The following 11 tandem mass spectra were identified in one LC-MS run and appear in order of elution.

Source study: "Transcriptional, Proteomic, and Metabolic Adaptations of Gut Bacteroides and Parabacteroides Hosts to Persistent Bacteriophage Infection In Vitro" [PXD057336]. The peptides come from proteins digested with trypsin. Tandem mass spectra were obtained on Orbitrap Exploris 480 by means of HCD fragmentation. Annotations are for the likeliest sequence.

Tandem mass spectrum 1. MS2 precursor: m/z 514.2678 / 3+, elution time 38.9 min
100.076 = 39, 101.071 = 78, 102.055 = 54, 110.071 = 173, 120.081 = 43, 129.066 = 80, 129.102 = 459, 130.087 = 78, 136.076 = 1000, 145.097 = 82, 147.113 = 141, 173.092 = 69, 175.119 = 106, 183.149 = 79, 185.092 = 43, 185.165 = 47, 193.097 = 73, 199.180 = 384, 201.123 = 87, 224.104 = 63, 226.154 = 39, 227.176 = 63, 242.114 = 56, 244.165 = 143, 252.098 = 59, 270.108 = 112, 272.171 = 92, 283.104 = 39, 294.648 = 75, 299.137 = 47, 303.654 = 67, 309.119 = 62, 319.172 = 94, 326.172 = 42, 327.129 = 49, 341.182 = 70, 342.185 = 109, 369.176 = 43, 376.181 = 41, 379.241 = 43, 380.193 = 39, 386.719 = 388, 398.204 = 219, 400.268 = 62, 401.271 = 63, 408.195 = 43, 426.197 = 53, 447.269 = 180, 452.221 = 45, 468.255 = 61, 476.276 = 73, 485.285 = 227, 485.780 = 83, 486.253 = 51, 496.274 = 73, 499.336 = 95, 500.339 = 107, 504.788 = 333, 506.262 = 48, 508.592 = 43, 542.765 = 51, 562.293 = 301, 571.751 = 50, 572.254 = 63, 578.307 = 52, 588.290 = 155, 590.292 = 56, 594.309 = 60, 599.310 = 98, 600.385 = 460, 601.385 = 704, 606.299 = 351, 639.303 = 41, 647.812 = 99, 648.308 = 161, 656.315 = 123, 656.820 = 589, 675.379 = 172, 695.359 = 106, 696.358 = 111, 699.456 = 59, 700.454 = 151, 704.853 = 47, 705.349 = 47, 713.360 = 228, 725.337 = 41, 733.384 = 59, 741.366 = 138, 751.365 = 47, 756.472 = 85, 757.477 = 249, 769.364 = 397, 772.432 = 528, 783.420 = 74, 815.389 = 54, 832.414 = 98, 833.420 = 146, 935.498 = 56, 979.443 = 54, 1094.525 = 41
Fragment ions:
  175.119 y1
  319.172 y3
  447.269 y4
  562.293 y5
  675.379 y6
  772.432 y7
  386.719 y7++
  935.498 y8
  468.255 y8++
  342.185 b3
  606.299 b5
  303.654 b5++
  769.364 b6
  1094.525 b9
  588.290 b5-H2O
  294.648 b5-H2O++
  376.181 b6-H2O++
  578.307 a5
  741.366 a6
  508.592 prec-NH3+++
  326.172 internal-PLD
  101.071 Q immonium
  136.076 Y immonium
Call: RGQYTYPLDKGSR
Assignment confidence: 99%
Close rivals: none
Precursor mass error: +1.4 ppm
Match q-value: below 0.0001
Precursor neutral mass: 1539.782 Da
Order not fixed by the main ion series: R1-Q3, Y4-T5, G11-S12

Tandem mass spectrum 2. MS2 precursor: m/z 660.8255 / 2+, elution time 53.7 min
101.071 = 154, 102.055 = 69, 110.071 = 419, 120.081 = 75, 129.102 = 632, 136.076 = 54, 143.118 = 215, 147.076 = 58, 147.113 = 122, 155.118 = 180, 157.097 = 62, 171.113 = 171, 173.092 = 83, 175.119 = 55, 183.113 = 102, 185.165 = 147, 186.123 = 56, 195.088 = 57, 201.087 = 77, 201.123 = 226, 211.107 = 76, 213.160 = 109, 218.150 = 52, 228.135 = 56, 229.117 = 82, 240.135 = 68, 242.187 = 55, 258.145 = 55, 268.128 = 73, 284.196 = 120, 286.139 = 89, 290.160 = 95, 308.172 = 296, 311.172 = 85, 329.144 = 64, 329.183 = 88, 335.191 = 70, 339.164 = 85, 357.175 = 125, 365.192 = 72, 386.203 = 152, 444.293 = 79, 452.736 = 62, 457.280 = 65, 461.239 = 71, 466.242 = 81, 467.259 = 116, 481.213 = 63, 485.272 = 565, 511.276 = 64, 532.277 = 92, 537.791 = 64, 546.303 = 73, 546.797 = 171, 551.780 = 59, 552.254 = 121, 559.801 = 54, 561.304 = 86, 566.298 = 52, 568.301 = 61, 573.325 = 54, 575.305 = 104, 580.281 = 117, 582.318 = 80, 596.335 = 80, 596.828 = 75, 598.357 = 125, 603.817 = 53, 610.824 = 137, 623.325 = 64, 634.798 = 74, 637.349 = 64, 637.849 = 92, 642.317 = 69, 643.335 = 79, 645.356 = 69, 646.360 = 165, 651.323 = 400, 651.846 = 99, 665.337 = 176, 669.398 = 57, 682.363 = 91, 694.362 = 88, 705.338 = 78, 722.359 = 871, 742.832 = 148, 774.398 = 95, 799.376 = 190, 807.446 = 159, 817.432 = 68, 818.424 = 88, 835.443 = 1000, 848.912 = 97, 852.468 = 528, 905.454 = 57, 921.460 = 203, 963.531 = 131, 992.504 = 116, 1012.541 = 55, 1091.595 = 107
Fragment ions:
  147.113 y1
  461.239 y4
  532.277 y5
  645.356 y6
  774.398 y7
  921.460 y8
  992.504 y9
  201.087 b2
  329.144 b3
  129.102 y1-H2O
  186.123 y2-H2O
  551.780 y10-H2O++
  173.092 a2
  101.071 Q immonium
  102.055 E immonium
  120.081 F immonium
Call: AEQAFELAEQGK
Assignment confidence: 90%
Close rivals: none
Precursor mass error: +0.5 ppm
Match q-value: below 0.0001
Precursor neutral mass: 1319.636 Da
Order not fixed by the main ion series: A1-E2, E9-G11

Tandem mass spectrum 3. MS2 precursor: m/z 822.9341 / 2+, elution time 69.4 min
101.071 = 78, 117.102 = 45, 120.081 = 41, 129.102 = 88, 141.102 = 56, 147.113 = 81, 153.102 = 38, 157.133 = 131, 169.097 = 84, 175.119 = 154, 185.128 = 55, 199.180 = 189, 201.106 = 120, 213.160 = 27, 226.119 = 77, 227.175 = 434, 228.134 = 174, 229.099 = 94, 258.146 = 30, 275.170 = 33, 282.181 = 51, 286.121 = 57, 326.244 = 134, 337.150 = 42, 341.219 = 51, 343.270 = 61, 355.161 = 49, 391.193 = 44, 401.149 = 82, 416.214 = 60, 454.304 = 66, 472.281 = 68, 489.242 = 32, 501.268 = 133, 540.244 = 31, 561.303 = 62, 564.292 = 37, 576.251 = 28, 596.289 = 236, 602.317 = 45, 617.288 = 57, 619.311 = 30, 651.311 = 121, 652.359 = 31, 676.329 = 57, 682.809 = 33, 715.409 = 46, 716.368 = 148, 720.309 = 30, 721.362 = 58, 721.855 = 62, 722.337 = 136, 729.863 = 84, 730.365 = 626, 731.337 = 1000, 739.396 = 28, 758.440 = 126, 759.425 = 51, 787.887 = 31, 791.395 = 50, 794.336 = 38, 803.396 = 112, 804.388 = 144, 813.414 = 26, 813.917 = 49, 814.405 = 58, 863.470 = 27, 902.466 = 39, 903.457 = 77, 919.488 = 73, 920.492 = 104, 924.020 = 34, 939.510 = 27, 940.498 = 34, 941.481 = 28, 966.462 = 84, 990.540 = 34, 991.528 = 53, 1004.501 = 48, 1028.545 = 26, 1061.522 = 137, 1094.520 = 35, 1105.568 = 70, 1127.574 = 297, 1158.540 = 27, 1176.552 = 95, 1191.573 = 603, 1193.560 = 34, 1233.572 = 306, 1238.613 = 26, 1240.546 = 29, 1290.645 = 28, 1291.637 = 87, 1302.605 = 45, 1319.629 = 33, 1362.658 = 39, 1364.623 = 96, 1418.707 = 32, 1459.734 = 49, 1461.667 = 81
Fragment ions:
  147.113 y1
  472.281 y4
  619.311 y5
  716.368 y6
  803.396 y7
  966.462 y8
  1094.520 y9
  1191.573 y10
  596.289 y10++
  1319.629 y11
  1418.707 y12
  227.175 b2
  326.244 b3
  454.304 b4
  129.102 y1-H2O
  258.146 y2-H2O
  739.396 y7-CH4SO
  902.466 y8-CH4SO
  1127.574 y10-CH4SO
  564.292 y10-CH4SO++
  1302.605 y11-NH3
  651.311 y11-H2O++
  199.180 a2
  341.219 internal-LVQ
  101.071 Q immonium
Call: LLVQPQYSPM[+15.9949]PVEK
Assignment confidence: 99%
Close rivals: none
Precursor mass error: -3.4 ppm
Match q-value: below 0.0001
Precursor neutral mass: 1643.854 Da
Order not fixed by the main ion series: P11-E13
Apparently also in the isolation window: ALPAGENAGFLTPEGAK [z=2] - b2 185.128, y3 275.170, b3 282.181, y5 501.268, y6 602.317, y9 919.488

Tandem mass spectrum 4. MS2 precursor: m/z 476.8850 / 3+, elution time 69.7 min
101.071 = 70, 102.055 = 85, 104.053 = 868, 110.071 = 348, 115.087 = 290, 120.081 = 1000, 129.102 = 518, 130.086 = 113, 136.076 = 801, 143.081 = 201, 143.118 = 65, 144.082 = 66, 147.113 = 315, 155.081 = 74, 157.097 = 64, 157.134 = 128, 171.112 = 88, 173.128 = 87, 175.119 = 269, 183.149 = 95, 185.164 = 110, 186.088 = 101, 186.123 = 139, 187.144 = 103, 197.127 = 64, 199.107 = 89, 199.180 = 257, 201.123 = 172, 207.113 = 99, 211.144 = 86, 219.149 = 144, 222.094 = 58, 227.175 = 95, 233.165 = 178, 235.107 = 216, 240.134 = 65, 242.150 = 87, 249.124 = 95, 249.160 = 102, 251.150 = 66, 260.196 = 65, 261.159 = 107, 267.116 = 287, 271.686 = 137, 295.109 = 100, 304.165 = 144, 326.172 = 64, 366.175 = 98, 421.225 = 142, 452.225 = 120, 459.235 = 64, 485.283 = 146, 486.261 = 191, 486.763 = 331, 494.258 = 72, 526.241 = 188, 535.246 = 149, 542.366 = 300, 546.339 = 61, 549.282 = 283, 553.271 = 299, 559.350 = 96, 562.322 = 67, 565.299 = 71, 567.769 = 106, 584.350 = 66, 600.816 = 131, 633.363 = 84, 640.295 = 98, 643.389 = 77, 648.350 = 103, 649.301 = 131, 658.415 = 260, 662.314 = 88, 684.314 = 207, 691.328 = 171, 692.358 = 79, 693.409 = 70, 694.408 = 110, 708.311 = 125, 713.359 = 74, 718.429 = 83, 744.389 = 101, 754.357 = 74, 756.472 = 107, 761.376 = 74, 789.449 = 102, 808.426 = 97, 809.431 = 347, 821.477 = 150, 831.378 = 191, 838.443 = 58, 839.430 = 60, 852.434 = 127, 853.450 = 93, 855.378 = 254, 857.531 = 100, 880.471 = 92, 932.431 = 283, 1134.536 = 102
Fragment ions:
  175.119 y1
  452.225 y3
  553.271 y4
  684.314 y5
  831.378 y6
  932.431 y7
  535.246 y8++
  649.301 y10++
  526.241 y8-H2O++
  640.295 y10-H2O++
  366.175 internal-DIH
  104.053 M immonium
  110.071 H immonium
  120.081 F immonium
  136.076 Y immonium
Call: MDIHTFMTNYR
Assignment confidence: 99%
Close rivals: none
Precursor mass error: +0.4 ppm
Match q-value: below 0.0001
Precursor neutral mass: 1427.633 Da
Order not fixed by the main ion series: D2-I3, N9-Y10

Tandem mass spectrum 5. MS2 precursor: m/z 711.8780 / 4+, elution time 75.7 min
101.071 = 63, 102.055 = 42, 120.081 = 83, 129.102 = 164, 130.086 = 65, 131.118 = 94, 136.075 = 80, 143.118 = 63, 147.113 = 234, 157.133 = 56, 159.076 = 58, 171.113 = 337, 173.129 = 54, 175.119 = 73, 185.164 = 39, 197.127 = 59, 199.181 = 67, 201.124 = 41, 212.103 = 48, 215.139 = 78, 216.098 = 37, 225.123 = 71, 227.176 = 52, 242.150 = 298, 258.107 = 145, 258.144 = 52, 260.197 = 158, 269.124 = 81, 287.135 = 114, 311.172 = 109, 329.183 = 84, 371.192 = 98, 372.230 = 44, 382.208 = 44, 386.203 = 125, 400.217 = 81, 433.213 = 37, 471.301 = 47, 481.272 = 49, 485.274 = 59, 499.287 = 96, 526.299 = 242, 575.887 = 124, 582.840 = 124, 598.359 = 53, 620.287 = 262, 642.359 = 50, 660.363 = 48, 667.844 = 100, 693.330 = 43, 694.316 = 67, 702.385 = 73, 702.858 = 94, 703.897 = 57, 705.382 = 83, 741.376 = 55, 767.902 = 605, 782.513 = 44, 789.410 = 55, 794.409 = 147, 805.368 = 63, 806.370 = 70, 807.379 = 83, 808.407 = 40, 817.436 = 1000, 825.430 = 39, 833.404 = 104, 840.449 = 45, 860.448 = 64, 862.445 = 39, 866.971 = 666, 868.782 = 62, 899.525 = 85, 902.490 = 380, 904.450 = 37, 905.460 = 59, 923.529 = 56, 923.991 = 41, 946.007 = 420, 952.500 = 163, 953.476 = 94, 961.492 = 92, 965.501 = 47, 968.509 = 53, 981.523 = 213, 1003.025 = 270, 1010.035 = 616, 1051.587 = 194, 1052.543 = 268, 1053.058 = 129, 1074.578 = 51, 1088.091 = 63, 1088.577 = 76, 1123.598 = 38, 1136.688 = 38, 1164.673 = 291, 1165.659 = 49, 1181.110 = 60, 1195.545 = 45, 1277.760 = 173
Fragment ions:
  147.113 y1
  660.363 y6
  789.410 y7
  860.448 y8
  961.492 y9
  1074.578 y10
  923.991 y17++
  952.500 y18++
  1003.025 y19++
  1123.598 y22++
  1181.110 y23++
  825.430 y24+++
  242.150 b2
  371.192 b3
  741.376 b7
  840.449 b8
  129.102 y1-H2O
  130.086 y1-NH3
  201.124 y2-NH3
  642.359 y6-H2O
  386.203 y7-H2O++
  225.123 b2-NH3
  101.071 Q immonium
  102.055 E immonium
Call: IQELDAAVTGLSTDKEVLTAENEAKAK
Assignment confidence: 99%
Close rivals: none
Precursor mass error: +2.3 ppm
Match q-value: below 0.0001
Precursor neutral mass: 2843.483 Da
Order not fixed by the main ion series: I1-Q2, L11-V17, N22-A26
Apparently also in the isolation window: IGASAVVLSTIASQERPNYR [z=3] - b2 171.113, y1 175.119, b4 329.183, b5 400.217, b6 499.287, b7 598.359, y5 705.382, b10 899.525

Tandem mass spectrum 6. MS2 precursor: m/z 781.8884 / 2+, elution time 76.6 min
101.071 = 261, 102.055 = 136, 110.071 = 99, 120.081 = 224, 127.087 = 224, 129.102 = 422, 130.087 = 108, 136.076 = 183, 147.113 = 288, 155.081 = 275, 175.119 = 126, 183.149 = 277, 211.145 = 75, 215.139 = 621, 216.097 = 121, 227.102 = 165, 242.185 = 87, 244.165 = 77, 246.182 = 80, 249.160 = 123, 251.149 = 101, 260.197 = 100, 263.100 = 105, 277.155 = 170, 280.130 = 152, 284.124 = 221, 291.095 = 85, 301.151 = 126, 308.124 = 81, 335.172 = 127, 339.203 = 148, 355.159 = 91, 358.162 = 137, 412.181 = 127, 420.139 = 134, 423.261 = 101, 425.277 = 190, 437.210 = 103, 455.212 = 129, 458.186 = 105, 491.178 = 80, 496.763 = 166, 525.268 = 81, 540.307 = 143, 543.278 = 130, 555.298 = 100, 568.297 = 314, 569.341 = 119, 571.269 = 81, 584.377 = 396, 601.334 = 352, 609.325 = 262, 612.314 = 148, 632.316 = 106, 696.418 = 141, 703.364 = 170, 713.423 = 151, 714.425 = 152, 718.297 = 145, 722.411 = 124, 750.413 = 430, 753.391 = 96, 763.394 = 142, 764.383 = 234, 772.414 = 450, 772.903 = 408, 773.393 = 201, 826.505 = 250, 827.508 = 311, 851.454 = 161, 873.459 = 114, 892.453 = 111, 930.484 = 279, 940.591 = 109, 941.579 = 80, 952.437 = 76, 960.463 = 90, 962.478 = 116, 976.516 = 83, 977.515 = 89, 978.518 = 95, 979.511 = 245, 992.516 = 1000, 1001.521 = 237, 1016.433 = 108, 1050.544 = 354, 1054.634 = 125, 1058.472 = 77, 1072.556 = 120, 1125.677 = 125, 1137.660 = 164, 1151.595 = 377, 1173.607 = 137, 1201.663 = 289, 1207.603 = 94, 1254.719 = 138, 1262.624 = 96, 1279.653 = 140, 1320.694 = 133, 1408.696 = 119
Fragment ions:
  147.113 y1
  260.197 y2
  423.261 y3
  609.325 y5
  722.411 y6
  851.454 y7
  979.511 y8
  1050.544 y9
  1151.595 y10
  1279.653 y11
  1408.696 y12
  155.081 b2
  284.124 b3
  412.181 b4
  129.102 y1-H2O
  130.087 y1-NH3
  242.185 y2-H2O
  962.478 y8-NH3
  1262.624 y11-NH3
  127.087 a2
  301.151 internal-QTA
  355.159 internal-PEQ
  101.071 Q immonium
  102.055 E immonium
  136.076 Y immonium
Call: GPEQTAQEIGEYLK
Assignment confidence: 99%
Close rivals: none
Precursor mass error: -0.1 ppm
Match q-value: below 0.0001
Precursor neutral mass: 1561.762 Da
Order not fixed by the main ion series: G1-P2, G10-E11

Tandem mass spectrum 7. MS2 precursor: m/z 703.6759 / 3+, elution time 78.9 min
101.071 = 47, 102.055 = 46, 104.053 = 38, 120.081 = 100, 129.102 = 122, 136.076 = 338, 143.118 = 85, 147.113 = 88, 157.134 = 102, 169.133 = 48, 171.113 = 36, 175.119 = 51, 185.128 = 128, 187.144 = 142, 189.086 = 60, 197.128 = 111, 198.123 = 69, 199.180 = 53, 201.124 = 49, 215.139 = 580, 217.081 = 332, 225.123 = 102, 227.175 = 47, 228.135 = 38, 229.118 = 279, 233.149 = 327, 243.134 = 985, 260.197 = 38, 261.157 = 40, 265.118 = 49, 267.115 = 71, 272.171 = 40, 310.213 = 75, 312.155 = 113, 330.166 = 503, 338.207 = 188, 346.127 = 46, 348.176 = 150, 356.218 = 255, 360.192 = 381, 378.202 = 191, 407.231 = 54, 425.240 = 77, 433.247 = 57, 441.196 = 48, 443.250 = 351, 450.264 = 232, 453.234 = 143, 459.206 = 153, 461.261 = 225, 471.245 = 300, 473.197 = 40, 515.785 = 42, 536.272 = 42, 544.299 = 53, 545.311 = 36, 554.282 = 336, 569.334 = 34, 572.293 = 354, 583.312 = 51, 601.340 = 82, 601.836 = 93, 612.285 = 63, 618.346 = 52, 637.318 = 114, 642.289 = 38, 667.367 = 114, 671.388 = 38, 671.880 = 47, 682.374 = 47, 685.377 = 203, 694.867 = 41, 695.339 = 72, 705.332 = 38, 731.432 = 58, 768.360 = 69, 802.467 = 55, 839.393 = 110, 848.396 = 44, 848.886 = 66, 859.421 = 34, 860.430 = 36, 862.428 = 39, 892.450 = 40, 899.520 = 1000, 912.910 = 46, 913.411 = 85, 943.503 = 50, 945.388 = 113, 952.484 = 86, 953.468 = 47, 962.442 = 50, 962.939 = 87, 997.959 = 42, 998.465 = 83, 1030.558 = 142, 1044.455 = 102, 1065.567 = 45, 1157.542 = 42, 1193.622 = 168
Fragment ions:
  147.113 y1
  637.318 y5
  768.360 y6
  839.393 y7
  952.484 y8
  1065.567 y9
  945.388 b8
  473.197 b8++
  1044.455 b9
  1157.542 b10
  129.102 y1-H2O
  101.071 Q immonium
  102.055 E immonium
  104.053 M immonium
  120.081 F immonium
  136.076 Y immonium
Call: FAHMNSQEVIIAMPEYTK
Assignment confidence: 90%
Close rivals: none
Precursor mass error: -0.6 ppm
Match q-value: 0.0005
Precursor neutral mass: 2108.006 Da
Order not fixed by the main ion series: F1-E8, P14-T17
Apparently also in the isolation window: LTYMPAITEAVAK [z=2] - b2 215.139, b3 378.202, y6 618.346, y7 731.432, y8 802.467, y9 899.520, y10 1030.558, y11 1193.622

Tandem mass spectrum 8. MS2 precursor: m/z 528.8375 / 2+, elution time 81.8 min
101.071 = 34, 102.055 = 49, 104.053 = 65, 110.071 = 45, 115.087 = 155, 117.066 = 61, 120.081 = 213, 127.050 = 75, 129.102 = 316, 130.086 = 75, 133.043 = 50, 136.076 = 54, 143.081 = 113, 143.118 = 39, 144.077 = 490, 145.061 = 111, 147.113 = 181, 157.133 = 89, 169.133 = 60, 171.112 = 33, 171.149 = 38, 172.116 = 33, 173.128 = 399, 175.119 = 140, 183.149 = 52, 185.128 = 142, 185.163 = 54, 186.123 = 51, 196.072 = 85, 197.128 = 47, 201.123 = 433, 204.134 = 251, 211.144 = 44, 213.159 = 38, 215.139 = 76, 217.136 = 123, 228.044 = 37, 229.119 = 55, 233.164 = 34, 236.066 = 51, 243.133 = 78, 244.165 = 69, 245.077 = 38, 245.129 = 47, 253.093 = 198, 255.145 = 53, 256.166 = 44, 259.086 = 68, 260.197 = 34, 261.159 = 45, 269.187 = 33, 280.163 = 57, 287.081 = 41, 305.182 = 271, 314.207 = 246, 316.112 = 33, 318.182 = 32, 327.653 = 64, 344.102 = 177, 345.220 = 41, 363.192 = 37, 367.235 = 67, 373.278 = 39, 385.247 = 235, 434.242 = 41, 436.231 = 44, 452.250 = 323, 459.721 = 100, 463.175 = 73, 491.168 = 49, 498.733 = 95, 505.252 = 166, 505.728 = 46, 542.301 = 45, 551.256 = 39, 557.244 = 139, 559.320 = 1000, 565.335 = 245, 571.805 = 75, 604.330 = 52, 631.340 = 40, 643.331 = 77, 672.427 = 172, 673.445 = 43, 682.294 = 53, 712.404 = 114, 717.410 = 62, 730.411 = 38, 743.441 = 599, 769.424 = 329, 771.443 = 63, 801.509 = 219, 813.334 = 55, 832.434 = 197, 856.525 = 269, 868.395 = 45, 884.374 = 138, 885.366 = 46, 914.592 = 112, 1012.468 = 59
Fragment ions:
  147.113 y1
  260.197 y2
  373.278 y3
  801.509 y7
  914.592 y8
  143.081 b2
  256.166 b3
  129.102 y1-H2O
  130.086 y1-NH3
  115.087 a2
  102.055 E immonium
Call: AALESIVLLK
Assignment confidence: 90%
Close rivals: none
Precursor mass error: +1.3 ppm
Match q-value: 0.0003
Precursor neutral mass: 1055.660 Da
Order not fixed by the main ion series: E4-V7
Apparently also in the isolation window: SGADEIKAMMDNFR [z=3] - b2 145.061, y1 175.119, y3 436.231, y4 551.256, y5 682.294, y6 813.334, y7 884.374, y8 1012.468

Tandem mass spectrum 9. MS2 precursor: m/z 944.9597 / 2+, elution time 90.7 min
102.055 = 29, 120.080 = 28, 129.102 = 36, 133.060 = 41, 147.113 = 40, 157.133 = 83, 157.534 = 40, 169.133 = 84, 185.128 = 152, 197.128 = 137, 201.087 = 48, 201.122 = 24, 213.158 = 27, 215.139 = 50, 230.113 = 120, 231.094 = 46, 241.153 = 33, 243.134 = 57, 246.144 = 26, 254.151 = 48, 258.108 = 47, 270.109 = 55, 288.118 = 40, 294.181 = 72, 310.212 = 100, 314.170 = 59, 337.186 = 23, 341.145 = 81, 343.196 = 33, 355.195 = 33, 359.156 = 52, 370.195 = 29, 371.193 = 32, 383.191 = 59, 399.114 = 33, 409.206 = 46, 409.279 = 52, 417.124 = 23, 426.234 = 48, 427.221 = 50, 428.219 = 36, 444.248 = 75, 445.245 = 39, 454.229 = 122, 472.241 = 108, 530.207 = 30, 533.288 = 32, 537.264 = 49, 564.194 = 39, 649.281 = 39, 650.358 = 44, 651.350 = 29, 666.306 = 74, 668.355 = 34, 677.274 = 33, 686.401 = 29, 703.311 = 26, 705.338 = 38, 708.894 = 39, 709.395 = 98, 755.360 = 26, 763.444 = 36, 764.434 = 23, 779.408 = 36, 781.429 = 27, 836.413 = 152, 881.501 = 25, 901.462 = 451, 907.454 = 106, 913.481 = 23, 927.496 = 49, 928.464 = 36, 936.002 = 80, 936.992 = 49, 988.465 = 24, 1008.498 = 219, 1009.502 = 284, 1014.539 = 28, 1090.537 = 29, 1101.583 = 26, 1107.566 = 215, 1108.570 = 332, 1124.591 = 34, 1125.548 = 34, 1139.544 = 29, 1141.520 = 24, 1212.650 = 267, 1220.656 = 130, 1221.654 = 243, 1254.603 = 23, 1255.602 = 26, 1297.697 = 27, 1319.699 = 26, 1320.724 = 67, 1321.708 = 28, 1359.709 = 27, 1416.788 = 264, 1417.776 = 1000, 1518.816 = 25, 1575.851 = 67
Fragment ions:
  147.113 y1
  533.288 y5
  705.338 y7
  901.462 y9
  1014.539 y10
  1212.650 y12
  1359.709 y13
  243.134 b2
  530.207 b5
  677.274 b6
  988.465 b9
  129.102 y1-H2O
  215.139 a2
  649.281 a6
  102.055 E immonium
  120.080 F immonium
Call: IEGDDFPTIPVGDSDALK
Assignment confidence: 90%
Close rivals: none
Precursor mass error: -2.8 ppm
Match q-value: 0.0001
Precursor neutral mass: 1887.905 Da
Order not fixed by the main ion series: I1-E2, G3-D5, P7-T8, P10-V11, G12-D13, S14-L17

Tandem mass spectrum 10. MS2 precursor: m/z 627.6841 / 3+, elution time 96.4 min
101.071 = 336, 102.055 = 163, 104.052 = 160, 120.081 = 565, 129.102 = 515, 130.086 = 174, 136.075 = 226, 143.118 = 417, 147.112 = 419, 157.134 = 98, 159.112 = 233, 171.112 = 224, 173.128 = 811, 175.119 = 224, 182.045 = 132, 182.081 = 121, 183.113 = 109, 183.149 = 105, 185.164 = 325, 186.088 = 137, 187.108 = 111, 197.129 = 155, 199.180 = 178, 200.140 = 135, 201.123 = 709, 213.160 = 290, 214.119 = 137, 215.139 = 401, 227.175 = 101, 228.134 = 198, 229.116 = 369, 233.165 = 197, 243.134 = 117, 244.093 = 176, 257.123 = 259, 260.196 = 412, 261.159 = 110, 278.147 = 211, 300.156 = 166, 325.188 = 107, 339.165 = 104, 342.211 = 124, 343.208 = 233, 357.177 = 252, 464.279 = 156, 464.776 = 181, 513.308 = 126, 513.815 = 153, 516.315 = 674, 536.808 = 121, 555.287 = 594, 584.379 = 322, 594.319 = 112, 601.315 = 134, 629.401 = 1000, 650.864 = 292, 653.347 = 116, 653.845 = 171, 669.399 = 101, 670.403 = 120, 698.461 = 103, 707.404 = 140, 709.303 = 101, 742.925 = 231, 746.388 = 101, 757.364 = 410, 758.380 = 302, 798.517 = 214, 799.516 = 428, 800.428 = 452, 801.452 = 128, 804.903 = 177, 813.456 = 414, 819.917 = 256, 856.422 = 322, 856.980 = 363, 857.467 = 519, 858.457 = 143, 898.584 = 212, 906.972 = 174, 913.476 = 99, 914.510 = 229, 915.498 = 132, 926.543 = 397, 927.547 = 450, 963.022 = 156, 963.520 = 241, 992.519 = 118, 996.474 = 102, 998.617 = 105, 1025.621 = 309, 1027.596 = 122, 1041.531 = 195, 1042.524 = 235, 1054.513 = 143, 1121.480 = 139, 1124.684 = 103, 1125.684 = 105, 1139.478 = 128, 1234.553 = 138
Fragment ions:
  175.119 y1
  343.208 y3
  555.287 y5
  278.147 y5++
  757.364 y7
  261.159 b2
  813.456 b7
  926.543 b8
  1025.621 b9
  513.308 b9++
  1124.684 b10
  233.165 a2
  102.055 E immonium
  104.052 M immonium
  120.081 F immonium
  513.815 b9++ 13C
  927.547 b8 13C
  1125.684 b10 13C
Call: FLRPLGEIVVMAPDAPR
Assignment confidence: 99%
Close rivals: none
Precursor mass error: -2.0 ppm
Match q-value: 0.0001
Precursor neutral mass: 1880.030 Da
Order not fixed by the main ion series: F1-L2, R3-E7, M11-A12, P13-D14, A15-P16

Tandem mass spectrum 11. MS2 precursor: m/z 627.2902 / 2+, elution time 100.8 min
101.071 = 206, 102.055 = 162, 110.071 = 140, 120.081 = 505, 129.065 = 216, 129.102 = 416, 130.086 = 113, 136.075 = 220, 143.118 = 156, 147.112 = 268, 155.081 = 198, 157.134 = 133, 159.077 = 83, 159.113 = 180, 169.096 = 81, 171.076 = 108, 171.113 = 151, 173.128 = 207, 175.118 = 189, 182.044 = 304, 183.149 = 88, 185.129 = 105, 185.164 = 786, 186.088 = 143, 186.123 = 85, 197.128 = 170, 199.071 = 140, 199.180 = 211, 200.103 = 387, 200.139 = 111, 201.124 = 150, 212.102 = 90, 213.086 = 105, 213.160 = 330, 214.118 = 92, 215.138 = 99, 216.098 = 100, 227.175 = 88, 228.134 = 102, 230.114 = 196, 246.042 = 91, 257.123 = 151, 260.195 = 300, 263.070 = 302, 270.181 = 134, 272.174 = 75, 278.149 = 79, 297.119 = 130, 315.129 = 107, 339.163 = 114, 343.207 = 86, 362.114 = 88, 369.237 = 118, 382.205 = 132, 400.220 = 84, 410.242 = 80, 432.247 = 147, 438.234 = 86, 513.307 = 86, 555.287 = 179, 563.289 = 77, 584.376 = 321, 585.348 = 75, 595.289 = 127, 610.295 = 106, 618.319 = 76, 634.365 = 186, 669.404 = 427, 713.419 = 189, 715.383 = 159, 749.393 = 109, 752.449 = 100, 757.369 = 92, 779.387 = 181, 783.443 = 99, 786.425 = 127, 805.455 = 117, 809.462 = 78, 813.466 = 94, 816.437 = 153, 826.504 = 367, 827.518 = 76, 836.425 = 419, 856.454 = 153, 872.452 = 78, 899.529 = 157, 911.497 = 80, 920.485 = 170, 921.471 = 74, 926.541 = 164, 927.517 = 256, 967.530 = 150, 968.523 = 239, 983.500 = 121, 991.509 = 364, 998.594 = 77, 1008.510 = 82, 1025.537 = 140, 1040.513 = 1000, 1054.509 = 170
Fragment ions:
  147.112 y1
  260.195 y2
  432.247 y4
  805.455 y7
  920.485 y8
  991.509 y9
  263.070 b2
  129.102 y1-H2O
  130.086 y1-NH3
  927.517 y9-CH4SO
  199.071 b2-CH4SO
  595.289 prec-CH4SO++
Call: DM[+15.9949]ADM[+15.9949]LLGDIK
Assignment confidence: 90%
Close rivals: none
Precursor mass error: -1.7 ppm
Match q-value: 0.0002
Precursor neutral mass: 1252.566 Da
Order not fixed by the main ion series: D1-M2, M5-L7, G8-D9